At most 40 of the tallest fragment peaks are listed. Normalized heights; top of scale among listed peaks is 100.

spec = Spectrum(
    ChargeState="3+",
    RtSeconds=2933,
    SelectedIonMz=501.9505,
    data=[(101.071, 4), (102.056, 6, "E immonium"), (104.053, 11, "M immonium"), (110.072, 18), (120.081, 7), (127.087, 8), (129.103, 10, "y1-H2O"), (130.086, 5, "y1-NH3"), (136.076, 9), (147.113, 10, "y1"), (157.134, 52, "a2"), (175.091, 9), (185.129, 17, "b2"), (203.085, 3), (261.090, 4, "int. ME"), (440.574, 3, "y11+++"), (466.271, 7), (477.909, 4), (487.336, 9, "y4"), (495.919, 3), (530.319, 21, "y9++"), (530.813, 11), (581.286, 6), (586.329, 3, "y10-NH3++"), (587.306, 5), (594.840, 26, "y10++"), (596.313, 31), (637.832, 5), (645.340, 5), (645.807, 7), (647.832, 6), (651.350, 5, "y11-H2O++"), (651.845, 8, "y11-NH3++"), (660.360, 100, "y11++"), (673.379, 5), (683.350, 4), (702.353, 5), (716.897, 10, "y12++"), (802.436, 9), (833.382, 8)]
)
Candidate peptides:
1) ALMELRSTDALRK 99%
Mods: none
Molecular formula: C63H114N20O20S
Precursor error: +3.8 ppm
Share of listed intensity explained: 62%
Protein's organism: Mus musculus
Neutral mass: 1502.830 Da
Stretches of unproven order: L5-D9, A10-R12

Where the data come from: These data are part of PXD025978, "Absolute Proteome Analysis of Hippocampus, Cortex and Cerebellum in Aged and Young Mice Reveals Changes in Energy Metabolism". Source organism: Mus musculus. The sample: strain: C57BL/10J; extract: SDS lysate, MED FASP LysC and trypsin digest. Digestion protease: trypsin. MS/MS on Q Exactive HF, fragmentation by HCD.